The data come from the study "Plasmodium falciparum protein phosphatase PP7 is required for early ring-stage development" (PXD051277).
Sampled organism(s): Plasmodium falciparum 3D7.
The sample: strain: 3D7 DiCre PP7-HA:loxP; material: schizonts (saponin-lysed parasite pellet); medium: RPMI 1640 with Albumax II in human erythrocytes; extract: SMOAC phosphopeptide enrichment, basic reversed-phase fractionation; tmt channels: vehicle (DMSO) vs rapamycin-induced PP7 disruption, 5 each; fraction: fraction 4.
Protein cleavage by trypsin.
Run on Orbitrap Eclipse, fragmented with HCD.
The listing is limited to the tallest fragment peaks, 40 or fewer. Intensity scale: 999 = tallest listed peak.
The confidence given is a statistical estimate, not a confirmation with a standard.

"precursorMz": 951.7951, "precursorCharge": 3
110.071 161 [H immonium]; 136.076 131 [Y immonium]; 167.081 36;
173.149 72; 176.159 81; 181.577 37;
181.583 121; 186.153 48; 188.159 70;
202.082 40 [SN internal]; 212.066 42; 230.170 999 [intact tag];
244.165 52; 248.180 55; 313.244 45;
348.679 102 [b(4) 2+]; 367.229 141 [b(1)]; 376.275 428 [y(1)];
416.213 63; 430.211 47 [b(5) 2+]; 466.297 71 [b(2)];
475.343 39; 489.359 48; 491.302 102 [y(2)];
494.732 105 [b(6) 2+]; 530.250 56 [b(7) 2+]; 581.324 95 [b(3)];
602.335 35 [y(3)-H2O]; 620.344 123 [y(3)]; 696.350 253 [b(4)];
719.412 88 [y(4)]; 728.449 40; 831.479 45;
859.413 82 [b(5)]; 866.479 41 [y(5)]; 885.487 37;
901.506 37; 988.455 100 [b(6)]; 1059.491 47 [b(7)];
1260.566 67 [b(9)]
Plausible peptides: {"(+229.16)-HVDDYEASNVAQNNNSFVEDK(+229.16)": "99%"}
Modifications: a TMT 6/10/11-plex tag on the N-terminus and a TMT 6/10/11-plex tag on K21
Mass error: +0.6 ppm
Explained intensity: 77%
Measured neutral mass: 2852.363 Da
Order taken from the database: S8-N9, V10-S16